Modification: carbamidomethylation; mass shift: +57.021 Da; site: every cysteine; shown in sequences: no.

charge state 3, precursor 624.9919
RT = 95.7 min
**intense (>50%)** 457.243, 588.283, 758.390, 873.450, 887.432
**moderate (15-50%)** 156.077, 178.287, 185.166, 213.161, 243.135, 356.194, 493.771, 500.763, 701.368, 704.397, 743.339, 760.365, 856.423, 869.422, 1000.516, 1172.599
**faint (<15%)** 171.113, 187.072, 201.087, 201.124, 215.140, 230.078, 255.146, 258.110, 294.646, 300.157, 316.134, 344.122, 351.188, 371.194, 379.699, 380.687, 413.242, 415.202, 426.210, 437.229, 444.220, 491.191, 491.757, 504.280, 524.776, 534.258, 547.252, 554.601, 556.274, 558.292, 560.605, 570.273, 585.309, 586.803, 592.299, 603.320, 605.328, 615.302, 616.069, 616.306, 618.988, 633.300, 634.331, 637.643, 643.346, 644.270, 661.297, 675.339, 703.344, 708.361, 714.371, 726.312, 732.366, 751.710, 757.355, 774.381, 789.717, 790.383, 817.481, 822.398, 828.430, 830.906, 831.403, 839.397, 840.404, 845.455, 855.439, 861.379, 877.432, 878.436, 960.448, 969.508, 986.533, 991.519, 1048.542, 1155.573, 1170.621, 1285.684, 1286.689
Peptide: VINDNFGIIEGLMTTVH
ID confidence: 99%
Molecular formula: C83H133N21O26S
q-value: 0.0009
Protein: Glyceraldehyde-3-phosphate dehydrogenase A (gapA, P0A9B4)
Species: Escherichia coli
Measured neutral mass: 1871.954 Da
Peptide ends: one end was not made by the enzyme
Order taken from the database: V1-I2, N3-N5
Assignments: 758.390 = y7 | 588.283 = y5 | 887.432 = y8 | 873.450 = b8 | 457.243 = y4 | 856.423 = b8-NH3 | 760.365 = b7 | 1000.516 = y9 | 1172.599 = b11 | 156.077 = y1 | 185.166 = a2 | 500.763 = y9++ | 743.339 = b7-NH3 | 356.194 = y3 | 701.368 = y6 | 243.135 = internal IE | 213.161 = b2 | 869.422 = y8-H2O | 986.533 = b9 | 255.146 = y2 | 300.157 = internal IEG | 831.403 = y15++ iso1 | 878.436 = y16-H2O++ | 969.508 = b9-NH3 | 703.344 = b6 | 215.140 = internal IE-CO | 845.455 = a8 | 1155.573 = b11-NH3 | 491.191 = internal NDNF | 618.988 = p-H2O+++ | 855.439 = b8-H2O | 822.398 = y15-NH3++ | 830.906 = y15++ | 1286.689 = b12 iso1 | 1285.684 = b12 | 294.646 = y5++ | 556.274 = b5 | 732.366 = a7 | 570.273 = y5-H2O | 444.220 = y8++ | 351.188 = y6++ | 379.699 = y7++ | 187.072 = internal EG | 201.124 = internal TV | 230.078 = internal ND | 491.757 = y9-H2O++ | 1170.621 = y11 | 344.122 = internal NDN | 171.113 = internal GI | 413.242 = internal GIIE

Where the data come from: organism=Escherichia coli. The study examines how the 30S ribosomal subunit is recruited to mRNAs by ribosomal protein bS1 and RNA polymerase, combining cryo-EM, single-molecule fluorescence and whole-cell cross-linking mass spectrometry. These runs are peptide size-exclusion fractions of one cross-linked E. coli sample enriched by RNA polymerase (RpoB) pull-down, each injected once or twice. Recorded for this sample: fraction: peptide SEC fraction 8. Proteolysis: trypsin. How were the spectra acquired? On Orbitrap Fusion Lumos, using HCD.